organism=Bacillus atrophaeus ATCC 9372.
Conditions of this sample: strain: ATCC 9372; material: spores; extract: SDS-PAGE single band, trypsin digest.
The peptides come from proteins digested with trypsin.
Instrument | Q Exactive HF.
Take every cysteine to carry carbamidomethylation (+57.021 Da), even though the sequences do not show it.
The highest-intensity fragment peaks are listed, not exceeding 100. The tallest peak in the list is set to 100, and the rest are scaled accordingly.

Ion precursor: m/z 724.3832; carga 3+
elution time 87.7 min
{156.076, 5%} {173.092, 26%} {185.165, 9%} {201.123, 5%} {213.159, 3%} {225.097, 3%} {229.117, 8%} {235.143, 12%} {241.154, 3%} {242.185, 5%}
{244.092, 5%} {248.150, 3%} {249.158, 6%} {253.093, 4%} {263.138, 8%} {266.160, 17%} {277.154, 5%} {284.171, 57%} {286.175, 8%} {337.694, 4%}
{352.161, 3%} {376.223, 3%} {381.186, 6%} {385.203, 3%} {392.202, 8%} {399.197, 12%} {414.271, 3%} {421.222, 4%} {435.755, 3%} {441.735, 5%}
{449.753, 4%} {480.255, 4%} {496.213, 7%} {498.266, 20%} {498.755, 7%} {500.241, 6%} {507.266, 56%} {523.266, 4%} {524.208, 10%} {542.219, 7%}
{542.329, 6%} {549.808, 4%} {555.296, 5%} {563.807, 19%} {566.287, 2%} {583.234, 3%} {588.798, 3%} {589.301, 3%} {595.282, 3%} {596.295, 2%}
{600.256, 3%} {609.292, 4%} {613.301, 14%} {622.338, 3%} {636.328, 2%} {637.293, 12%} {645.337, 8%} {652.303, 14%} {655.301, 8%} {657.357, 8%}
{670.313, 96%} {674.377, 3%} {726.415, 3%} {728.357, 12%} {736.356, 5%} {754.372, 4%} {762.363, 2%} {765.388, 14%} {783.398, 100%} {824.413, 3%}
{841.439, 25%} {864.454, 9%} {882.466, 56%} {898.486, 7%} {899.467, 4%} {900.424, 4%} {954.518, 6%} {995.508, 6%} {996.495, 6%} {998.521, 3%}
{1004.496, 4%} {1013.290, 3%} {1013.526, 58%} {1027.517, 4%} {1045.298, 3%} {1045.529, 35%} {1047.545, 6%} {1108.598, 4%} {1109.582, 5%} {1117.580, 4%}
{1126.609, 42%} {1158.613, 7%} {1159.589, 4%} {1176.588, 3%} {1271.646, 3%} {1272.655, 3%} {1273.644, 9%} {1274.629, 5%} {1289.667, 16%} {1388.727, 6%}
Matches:
1. TALKQDQLDLYVIGDVDHK	99%
PTMs: none | Formula: C96H155N25O32 | Calculated mass: 2170.1270 Da | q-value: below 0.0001 | Residues the ladder does not order: T1-A2, Q7-L8, G14-D15, H18-K19
Explained peaks: y(7) at 783.398 | y(6) at 670.313 | b(9) at 1013.526 | y(2) at 284.171 | b(9)^2 at 507.266 | y(8) at 882.466 | b(10) at 1126.609 | y(9) at 1045.529 | b(2) at 173.092 | y(4) at 498.266 | b(10)^2 at 563.807 | y(2)-H2O at 266.160 | b(11) at 1289.667 | y(7)-H2O at 765.388 | y(6)-H2O at 652.303 | internal YV-CO at 235.143 | y(3) at 399.197 | y(11) at 1273.644 | y(8)-H2O at 864.454 | internal VI-CO at 185.165 | b(6) at 657.357 | y(7)^2 at 392.202 | internal YV at 263.138 | b(3) at 286.175 | internal LD at 229.117 | b(11)^2 at 645.337 | b(9)-NH3^2 at 498.755 | y(10) at 1158.613 | internal LY-CO at 249.158 | b(12) at 1388.727 | y(3)-H2O at 381.186 | b(9)-H2O at 995.508 | b(5) at 542.329 | b(9)-NH3 at 996.495 | internal KQDQ at 500.241 | internal LK at 242.185 | internal LY at 277.154 | internal LD-CO at 201.123 | b(10)-NH3 at 1109.582 | internal QD at 244.092 | b(10)-NH3^2 at 555.296 | y(8)^2 at 441.735 | y(4)-H2O at 480.255 | b(8)^2 at 449.753 | internal DH at 253.093 | b(18)-NH3^2 at 1004.496 | y(9)-H2O at 1027.517 | y(9)^2 at 523.266 | b(10)-H2O at 1108.598 | b(11)-NH3 at 1272.655 | y(5)-H2O at 595.282 | internal VI at 213.159 | internal LYV at 376.223 | internal VDH at 352.161 | internal DH-CO at 225.097 | b(4) at 414.271 | b(11)-H2O^2 at 636.328